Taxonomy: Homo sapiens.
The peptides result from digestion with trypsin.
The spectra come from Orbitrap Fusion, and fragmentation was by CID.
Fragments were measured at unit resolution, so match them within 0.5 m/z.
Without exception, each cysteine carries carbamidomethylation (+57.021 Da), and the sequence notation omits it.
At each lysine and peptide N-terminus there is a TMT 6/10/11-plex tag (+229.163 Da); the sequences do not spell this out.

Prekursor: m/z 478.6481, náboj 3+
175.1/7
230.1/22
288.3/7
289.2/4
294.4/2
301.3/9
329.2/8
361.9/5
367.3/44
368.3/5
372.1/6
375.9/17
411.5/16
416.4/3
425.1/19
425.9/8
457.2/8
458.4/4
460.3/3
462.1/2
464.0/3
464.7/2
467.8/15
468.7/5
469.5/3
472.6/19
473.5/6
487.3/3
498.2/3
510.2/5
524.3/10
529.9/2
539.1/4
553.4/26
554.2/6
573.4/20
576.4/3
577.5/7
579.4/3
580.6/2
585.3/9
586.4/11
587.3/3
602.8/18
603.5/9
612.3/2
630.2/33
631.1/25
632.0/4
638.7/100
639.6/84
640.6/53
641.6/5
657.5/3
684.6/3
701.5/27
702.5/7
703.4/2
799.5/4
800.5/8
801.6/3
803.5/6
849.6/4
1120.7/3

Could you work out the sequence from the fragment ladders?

In neutral form, the 3+ precursor at m/z 478.6481 has a mass of 1432.922 Da.

b ions read from the N-terminal end; the starting point is a proton (1.007):
b1 329.2: +328.2 = V with the terminal +229.16
b2 416.4: +87.2 = S
b3 487.3: +70.9 = A
b4 586.4: +99.1 = V
b5 701.5: +115.1 = D
Step from the final b ion to the whole peptide (MH+ - H2O): 714.4 = perhaps K(+229.16) + K(+229.16)

These singly charged ions give only part of the sequence: VSAVD{714.4}.

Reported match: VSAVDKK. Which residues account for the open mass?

The gap of 714.4 is K(+229.16)K(+229.16), calculated 714.516.
Whole peptide: calculated 1432.922 Da, measured 1432.922.

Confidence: 98%
Assigned peaks: y(2)++ at 367.3; b(5) at 701.5; y(6)++ at 553.4; y(3)++ at 425.1; prec-H2O+++ at 472.6; b(4) at 586.4; a(1) at 301.3; b(1) at 329.2; b(5) M+1 at 702.5; b(4) M+1 at 587.3; b(2) at 416.4; b(3) at 487.3; b(6)++ at 529.9